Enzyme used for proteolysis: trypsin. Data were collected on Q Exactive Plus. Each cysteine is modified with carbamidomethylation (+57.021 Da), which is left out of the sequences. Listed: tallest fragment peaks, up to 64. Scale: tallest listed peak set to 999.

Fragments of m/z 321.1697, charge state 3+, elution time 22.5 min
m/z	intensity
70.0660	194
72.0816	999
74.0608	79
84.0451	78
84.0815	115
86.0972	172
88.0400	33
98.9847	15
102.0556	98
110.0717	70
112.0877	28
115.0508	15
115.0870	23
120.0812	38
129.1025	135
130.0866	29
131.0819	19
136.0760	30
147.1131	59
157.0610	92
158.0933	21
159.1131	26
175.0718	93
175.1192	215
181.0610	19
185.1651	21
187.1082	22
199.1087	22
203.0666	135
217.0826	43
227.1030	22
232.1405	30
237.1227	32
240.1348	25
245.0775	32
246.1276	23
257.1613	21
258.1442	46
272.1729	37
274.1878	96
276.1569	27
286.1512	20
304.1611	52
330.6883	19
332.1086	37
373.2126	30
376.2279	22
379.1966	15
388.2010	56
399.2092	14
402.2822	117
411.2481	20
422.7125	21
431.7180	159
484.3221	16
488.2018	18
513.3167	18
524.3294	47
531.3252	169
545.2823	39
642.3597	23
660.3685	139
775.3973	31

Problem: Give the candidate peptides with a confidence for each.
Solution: VSDEEKVR
P(correct): 0.99

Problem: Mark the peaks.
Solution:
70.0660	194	none
72.0816	999	immonium V
74.0608	79	none
84.0451	78	immonium E-H2O
84.0815	115	immonium K-NH3
86.0972	172	none
88.0400	33	immonium D
98.9847	15	none
102.0556	98	immonium E
110.0717	70	none
112.0877	28	immonium R-NH3
115.0508	15	none
115.0870	23	none
120.0812	38	none
129.1025	135	none
130.0866	29	none
131.0819	19	none
136.0760	30	none
147.1131	59	none
157.0610	92	none
158.0933	21	y1-NH3
159.1131	26	a2
175.0718	93	internal SD-CO
175.1192	215	y1
181.0610	19	none
185.1651	21	none
187.1082	22	b2
199.1087	22	none
203.0666	135	internal SD
217.0826	43	internal DE-CO
227.1030	22	none
232.1405	30	none
237.1227	32	none
240.1348	25	internal EK-H2O
245.0775	32	internal DE
246.1276	23	none
257.1613	21	y2-NH3
258.1442	46	internal EK
272.1729	37	none
274.1878	96	y2
276.1569	27	none
286.1512	20	none
304.1611	52	none
330.6883	19	y5 2+
332.1086	37	internal SDE
373.2126	30	none
376.2279	22	none
379.1966	15	y6-H2O 2+
388.2010	56	y6 2+
399.2092	14	none
402.2822	117	y3
411.2481	20	none
422.7125	21	y7-H2O 2+
431.7180	159	y7 2+
484.3221	16	none
488.2018	18	none
513.3167	18	y4-H2O
524.3294	47	none
531.3252	169	y4
545.2823	39	none
642.3597	23	y5-H2O
660.3685	139	y5
775.3973	31	y6

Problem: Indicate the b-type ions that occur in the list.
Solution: b2.